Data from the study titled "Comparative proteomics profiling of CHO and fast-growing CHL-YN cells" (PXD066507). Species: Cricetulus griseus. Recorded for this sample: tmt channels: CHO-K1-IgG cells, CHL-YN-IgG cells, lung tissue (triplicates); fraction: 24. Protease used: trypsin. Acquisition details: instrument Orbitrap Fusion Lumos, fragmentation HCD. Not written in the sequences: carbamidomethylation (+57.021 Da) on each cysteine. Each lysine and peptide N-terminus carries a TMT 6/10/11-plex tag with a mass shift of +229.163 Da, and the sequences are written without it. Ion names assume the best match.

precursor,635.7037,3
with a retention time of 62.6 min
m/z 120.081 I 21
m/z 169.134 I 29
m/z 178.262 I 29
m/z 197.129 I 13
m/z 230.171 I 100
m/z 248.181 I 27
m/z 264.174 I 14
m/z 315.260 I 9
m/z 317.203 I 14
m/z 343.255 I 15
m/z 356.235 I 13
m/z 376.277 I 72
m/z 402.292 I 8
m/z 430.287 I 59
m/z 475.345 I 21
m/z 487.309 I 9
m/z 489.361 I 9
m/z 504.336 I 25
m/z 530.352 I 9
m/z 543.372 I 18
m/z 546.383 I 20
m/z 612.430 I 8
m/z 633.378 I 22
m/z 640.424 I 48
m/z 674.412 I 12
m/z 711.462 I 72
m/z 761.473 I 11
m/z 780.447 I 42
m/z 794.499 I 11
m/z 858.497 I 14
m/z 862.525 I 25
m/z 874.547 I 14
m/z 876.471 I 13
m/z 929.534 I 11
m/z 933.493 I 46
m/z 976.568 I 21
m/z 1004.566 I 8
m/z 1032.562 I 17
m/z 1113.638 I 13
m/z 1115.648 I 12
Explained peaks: [(120.081, "immonium F"), (169.134, "internal PV-CO"), (197.129, "internal PV"), (230.171, "cleaved tag"), (317.203, "b1"), (376.277, "y1"), (402.292, "a2"), (430.287, "b2"), (487.309, "y2-NH3"), (504.336, "y2"), (612.430, "a4"), (633.378, "y3"), (640.424, "b4"), (711.462, "b5"), (780.447, "y4"), (794.499, "b6-CH4SO"), (858.497, "b6"), (929.534, "b7"), (976.568, "y6")]
Top candidate: SIPLAM[+15.9949]APVFEQK
Est. probability: 99%
PTMs: oxidation on M6
Formula: C82[13C]8H147N17[15N]2O23S
Error: +2.4 ppm
Matched intensity: 63%
Bonds covered: 10 of 12
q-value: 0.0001
Stretches of unproven order: P3-L4, P8-V9